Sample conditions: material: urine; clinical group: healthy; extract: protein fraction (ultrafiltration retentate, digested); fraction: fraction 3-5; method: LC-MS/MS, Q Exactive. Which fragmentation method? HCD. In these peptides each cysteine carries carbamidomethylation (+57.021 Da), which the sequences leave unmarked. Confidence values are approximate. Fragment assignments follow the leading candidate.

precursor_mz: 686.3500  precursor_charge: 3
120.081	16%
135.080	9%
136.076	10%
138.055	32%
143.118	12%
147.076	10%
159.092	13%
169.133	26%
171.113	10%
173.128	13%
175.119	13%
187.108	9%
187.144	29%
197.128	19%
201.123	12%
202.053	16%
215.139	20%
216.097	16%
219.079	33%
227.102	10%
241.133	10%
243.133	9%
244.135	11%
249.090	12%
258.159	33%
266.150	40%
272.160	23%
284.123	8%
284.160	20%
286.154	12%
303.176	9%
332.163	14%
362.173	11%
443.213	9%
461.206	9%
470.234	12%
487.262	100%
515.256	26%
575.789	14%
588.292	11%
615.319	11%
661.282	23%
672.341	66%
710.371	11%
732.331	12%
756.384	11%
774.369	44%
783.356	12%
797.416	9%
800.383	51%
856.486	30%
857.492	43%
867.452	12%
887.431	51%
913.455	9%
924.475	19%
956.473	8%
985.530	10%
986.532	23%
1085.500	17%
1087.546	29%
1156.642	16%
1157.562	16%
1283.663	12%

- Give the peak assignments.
    147.076 y(1)
  219.079 b(2)
  244.135 y(4)++
  266.150 internal-PVS-H2O
  284.160 internal-PVS
  286.154 y(2)-NH3
  303.176 y(2)
  332.163 b(3)
  443.213 internal-LEEA
  461.206 b(4)
  470.234 y(4)-NH3
  487.262 y(4)
  615.319 y(5)
  661.282 b(6)
  672.341 y(6)
  710.371 b(7)-CH4SO
  774.369 b(7)
  887.431 y(8)
  1087.546 y(10)
  1283.663 y(12)

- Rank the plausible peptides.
  1. AM[Oxidation]LEEALPVSLSQGQPSRQ [high, 99%]

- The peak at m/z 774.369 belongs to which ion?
  At m/z 774.369 the ion is b(7), which denotes the first 7 residues (AMLEEAL), charge 1+.

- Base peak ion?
  Ion: y(4). m/z: 487.262. Corresponds to the last 4 residues (PSRQ), charge 1+.

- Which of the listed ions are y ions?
  y1, y2, y4, y5, y6, y8, y10 and y12.